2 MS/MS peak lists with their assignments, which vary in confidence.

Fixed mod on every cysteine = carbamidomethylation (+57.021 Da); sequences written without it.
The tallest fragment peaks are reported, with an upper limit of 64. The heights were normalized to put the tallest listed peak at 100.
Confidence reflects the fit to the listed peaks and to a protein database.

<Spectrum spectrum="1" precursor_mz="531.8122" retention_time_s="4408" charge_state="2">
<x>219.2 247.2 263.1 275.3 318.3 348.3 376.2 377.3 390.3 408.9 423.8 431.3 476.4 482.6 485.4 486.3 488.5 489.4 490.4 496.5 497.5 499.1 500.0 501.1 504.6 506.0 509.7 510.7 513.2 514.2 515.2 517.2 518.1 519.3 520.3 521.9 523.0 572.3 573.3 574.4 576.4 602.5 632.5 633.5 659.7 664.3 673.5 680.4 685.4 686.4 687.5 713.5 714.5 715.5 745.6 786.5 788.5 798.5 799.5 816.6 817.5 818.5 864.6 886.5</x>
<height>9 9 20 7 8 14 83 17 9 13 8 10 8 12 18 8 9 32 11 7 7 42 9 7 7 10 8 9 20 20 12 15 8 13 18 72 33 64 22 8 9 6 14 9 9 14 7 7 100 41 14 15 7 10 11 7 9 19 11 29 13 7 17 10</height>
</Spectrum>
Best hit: FAVLDLEKK [likely]; alternatively FVALDLEKK [long shot]
Fragment ions, assuming the first: 517.2 = y4 | 632.5 = y5 | 745.6 = y6 | 431.3 = b4 | 219.2 = b2 | 788.5 = b7 | 318.3 = b3 | 275.3 = y2

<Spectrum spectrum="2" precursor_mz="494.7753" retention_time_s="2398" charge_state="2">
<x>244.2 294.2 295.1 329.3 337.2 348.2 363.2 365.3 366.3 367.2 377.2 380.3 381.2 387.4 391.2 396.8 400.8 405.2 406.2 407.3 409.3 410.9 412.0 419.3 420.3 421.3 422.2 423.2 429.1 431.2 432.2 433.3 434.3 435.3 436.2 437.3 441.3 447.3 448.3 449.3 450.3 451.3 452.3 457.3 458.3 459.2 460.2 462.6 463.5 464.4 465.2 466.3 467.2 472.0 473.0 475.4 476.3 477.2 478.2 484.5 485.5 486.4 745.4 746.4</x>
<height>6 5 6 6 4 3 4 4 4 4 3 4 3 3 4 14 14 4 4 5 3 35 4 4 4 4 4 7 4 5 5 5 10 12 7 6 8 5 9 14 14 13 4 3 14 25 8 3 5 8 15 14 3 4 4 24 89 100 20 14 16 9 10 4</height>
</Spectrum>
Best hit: unidentified

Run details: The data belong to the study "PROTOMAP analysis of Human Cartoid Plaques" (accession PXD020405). Species sampled: Homo sapiens. The protein sample was treated with trypsin for digestion. Fragmented using CID. Fragment masses are of low resolution, good to about 0.5 m/z.